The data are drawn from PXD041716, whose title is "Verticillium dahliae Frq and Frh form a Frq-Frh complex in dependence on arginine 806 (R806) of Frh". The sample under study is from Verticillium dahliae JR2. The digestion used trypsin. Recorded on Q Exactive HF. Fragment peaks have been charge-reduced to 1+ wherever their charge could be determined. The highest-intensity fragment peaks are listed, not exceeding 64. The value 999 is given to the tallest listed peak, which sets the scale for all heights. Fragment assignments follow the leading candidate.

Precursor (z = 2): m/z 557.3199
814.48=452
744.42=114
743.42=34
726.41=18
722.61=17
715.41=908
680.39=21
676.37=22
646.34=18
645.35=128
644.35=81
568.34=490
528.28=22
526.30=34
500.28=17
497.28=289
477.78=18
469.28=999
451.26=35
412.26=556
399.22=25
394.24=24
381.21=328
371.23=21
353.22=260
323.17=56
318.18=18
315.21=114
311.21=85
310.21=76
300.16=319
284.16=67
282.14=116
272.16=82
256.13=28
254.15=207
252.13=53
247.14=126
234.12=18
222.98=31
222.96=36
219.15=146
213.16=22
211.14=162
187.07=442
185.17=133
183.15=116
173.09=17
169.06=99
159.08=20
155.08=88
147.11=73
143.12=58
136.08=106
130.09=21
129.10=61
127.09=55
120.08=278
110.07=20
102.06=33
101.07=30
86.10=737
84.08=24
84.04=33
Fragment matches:
y1	147.11
y3	315.21
y4	412.26
y5	469.28
y6	568.34
y7	715.41
y8	814.48
b2	187.07
b3	300.16
b4	399.22
b6	645.35
y1-H2O	129.10
y1-NH3	130.09
y4-H2O	394.24
b2-H2O	169.06
b3-H2O	282.14
b4-H2O	381.21
b5-H2O	528.28
a1	102.06
a2	159.08
a3	272.16
a4	371.23
int(GP-CO)	127.09
int(GP)	155.08
int(IV-CO)	185.17
int(IV)	213.16
int(VF-CO)	219.15
int(VF)	247.14
int(GPP)	252.13
int(VGP)	254.15
int(GPPA)	323.17
E-H2O immonium	84.04
K-NH3 immonium	84.08
L/I immonium	86.10
F immonium	120.08
Best match: EGIVFVGPPAK
Match confidence: 0.99
Competing matches: none found
Modifications: none; Elemental formula: C53H84N12O14; Theoretical neutral mass: 1112.6230 Da; Error: +2.0 ppm; Matched intensity: 80%; Bond coverage: 8 of 10; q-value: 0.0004; Protein: Methylcrotonoyl-CoA carboxylase subunit alpha (BJF96_g6294, A0A2J8FHI3); Protein's organism: Verticillium dahliae; Precursor neutral mass: 1112.625 Da